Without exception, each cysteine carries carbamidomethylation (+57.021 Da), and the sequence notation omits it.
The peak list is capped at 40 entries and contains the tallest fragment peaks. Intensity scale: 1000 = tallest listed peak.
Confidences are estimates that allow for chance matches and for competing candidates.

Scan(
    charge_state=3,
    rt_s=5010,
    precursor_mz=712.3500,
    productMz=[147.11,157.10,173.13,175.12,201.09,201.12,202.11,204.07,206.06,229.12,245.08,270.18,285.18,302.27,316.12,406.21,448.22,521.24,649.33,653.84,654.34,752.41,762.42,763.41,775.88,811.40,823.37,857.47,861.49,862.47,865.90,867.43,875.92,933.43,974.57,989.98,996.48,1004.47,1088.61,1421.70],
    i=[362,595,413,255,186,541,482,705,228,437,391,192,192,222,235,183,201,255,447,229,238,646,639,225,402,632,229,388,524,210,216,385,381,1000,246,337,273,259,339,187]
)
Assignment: GVLDEAEDSMNLVLKDCVK
Estimated confidence: 0.99
Formula: C89H151N23O33S2
Calculated mass: 2134.0286 Da
Mass error: -0.2 ppm
Cleavages seen: 15 of 18
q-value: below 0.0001
Measured neutral mass: 2134.028 Da
Order not shown by the fragments: G1-V2, S9-M10, C17-V18
Labelled peaks: 147.11 [y(1)] | 157.10 [b(2)] | 201.09 [int(EA)] | 201.12 [int(LD-CO)] | 229.12 [int(LD)] | 245.08 [int(DE)] | 270.18 [b(3)] | 316.12 [int(DEA)] | 406.21 [y(3)] | 521.24 [y(4)] | 649.33 [y(5)] | 653.84 [y(11)²⁺] | 654.34 [y(11)²⁺ isotope] | 762.42 [y(6)] | 775.88 [y(13)²⁺] | 811.40 [y(14)²⁺] | 861.49 [y(7)] | 875.92 [y(15)²⁺] | 933.43 [y(16)²⁺] | 974.57 [y(8)] | 989.98 [y(17)²⁺] | 1088.61 [y(9)] | 1421.70 [y(12)]

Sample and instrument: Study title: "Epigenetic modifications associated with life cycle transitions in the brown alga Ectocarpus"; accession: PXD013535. Species: Ectocarpus siliculosus. The sample: strain: Ec32; material: histones from isolated nuclei; extract: acid-extracted histones, SDS-PAGE gel band, protease digest. The digesting enzyme was trypsin. Mass spectrometer Q Exactive HF-X, fragmentation HCD.